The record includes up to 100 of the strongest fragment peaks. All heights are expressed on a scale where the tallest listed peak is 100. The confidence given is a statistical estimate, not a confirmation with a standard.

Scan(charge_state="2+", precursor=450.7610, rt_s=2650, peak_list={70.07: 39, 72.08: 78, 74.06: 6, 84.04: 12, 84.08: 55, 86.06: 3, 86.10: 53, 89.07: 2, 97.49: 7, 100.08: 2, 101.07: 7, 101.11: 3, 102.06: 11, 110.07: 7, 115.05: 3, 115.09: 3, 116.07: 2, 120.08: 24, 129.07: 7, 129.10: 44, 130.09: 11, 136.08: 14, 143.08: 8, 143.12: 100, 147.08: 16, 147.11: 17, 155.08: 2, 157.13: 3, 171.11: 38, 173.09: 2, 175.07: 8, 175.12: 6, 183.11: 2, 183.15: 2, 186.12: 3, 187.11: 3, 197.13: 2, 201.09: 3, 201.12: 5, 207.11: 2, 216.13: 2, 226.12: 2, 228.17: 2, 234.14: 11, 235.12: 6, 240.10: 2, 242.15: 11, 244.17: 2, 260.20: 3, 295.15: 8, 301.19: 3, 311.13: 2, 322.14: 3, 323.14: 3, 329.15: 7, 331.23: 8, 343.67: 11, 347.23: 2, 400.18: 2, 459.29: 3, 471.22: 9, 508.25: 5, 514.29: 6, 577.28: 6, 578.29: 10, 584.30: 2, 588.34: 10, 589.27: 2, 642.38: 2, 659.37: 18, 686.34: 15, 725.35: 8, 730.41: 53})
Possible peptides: {"AVAAEQALK": "99%"}
Mods: none
Molecular formula: C39H69N11O13
Calculated monoisotopic mass: 899.5076 Da
Precursor mass error: -0.2 ppm
Share of listed intensity explained: 66%
Bonds covered: 7 of 8
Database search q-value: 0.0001
Protein's organism: Saccharomyces cerevisiae
What each peak is: 72.08 immonium V, 84.04 immonium E-H2O, 84.08 immonium K-NH3, 86.10 immonium L/I, 101.07 immonium Q, 101.11 immonium K, 102.06 immonium E, 115.09 internal-AA-CO, 129.10 y(1)-H2O, 130.09 y(1)-NH3, 143.08 internal-AA, 143.12 a(2), 147.11 y(1), 171.11 b(2), 173.09 internal-AE-CO, 201.09 internal-AE, 242.15 b(3), 260.20 y(2), 311.13 internal-AEQ-H2O, 329.15 internal-AEQ, 331.23 y(3), 400.18 internal-AAEQ, 459.29 y(4), 588.34 y(5), 659.37 y(6), 730.41 y(7)

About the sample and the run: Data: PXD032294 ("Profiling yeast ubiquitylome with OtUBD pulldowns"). Sampled organism(s): Saccharomyces cerevisiae. Experimental condition: material: whole cell lysate, affinity pulldown eluate; medium: YPD; time: mid-exponential phase. enzyme=trypsin. Instrument = Q Exactive.